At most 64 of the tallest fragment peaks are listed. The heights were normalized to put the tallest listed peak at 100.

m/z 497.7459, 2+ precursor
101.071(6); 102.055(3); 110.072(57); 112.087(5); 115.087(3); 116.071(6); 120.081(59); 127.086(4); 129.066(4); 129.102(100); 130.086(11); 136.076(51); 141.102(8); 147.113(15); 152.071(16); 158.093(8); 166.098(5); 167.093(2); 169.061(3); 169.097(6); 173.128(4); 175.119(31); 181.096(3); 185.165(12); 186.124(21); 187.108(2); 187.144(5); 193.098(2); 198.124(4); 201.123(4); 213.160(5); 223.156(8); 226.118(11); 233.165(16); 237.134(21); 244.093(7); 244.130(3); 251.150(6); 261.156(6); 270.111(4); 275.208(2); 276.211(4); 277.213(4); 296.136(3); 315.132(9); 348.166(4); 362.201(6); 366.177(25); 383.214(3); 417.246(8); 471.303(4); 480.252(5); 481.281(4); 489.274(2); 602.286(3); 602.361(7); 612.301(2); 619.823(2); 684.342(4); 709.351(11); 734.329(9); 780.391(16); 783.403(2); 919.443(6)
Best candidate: FLDQETNK [highly likely]
Modified residues: none
Molecular formula: C43H67N11O16
Mass error: +0.5 ppm
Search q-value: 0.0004
Protein: A-pheromone processing metallopeptidase Ste23 (NCU00481, Q7RWU6)
Location: 1077-1084
Taxon: Neurospora crassa
Labelled peaks: 129.102 y1-H2O, 120.081 imm F, 233.165 a2, 147.113 y1, 130.086 y1-NH3, 734.329 b6, 101.071 imm Q, 362.201 y3, 261.156 b2, 244.130 y2-NH3, 602.286 y5-NH3, 102.055 imm E

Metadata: Species sampled: Neurospora crassa. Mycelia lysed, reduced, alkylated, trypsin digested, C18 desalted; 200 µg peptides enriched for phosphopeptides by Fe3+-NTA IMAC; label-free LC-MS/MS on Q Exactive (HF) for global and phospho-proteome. Recorded for this sample: strain: FGSC 2489; genotype: wild type; medium: Vogel's salts, pre-grown on 2% sucrose; treatment: glucomannodextrins; dose: 2 mM; time: 2 minute. Protease for the digest: trypsin.